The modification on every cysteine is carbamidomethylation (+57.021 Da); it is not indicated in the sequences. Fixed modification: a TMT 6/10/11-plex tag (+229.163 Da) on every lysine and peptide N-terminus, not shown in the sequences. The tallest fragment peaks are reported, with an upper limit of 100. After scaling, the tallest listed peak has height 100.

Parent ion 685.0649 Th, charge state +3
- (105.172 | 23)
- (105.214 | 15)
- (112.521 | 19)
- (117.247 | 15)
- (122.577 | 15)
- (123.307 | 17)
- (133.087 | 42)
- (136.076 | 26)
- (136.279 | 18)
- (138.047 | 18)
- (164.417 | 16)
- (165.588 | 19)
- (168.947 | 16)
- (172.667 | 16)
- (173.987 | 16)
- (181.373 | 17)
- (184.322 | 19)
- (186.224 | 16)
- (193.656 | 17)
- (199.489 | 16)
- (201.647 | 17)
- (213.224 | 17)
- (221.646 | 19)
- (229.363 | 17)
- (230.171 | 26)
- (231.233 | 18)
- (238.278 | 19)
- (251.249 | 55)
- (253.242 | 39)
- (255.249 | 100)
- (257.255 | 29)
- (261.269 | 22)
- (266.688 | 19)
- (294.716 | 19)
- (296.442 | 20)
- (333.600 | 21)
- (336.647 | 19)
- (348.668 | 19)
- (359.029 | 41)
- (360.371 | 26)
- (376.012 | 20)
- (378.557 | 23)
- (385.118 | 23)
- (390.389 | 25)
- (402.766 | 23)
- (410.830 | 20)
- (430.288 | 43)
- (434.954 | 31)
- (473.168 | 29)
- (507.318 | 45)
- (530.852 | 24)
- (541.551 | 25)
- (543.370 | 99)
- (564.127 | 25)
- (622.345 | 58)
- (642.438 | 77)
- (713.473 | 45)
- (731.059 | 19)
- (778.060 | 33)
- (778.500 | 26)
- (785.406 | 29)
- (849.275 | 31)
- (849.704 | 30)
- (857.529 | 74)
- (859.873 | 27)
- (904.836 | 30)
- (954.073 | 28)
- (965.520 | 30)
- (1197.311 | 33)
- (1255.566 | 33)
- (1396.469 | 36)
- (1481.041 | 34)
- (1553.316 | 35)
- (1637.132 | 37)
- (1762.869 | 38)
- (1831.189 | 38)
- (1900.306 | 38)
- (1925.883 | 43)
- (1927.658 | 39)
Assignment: SLLVASGLANLYDMK - 99%
Molecular formula: C87[13C]8H159N19[15N]2O26S
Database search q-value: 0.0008
From protein: Apolipoprotein Bb, tandem duplicate 2 (A0A3Q2C8H7)
Location: 2802-2816
Protein's organism: Cyprinodon variegatus
Neutral mass: 2052.173 Da
Annotation:
immonium Y: 136.08
cleaved tag: 230.17
b2: 430.29
y2: 507.32
b3: 543.37
y3: 622.35
b4: 642.44
b5: 713.47
y4: 785.41
b7: 857.53

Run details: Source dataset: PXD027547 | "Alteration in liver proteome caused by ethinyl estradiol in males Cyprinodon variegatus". The biological material was derived from Cyprinodon variegatus. Conditions of this sample: run type: fraction series; material: liver; sex: male; TMT mix: 5 ethinyl estradiol 100 ng/L pools and 5 solvent control (DMSO) pools; time: 7 days exposure. Proteolysis: trypsin. Instrument: LTQ Orbitrap Elite.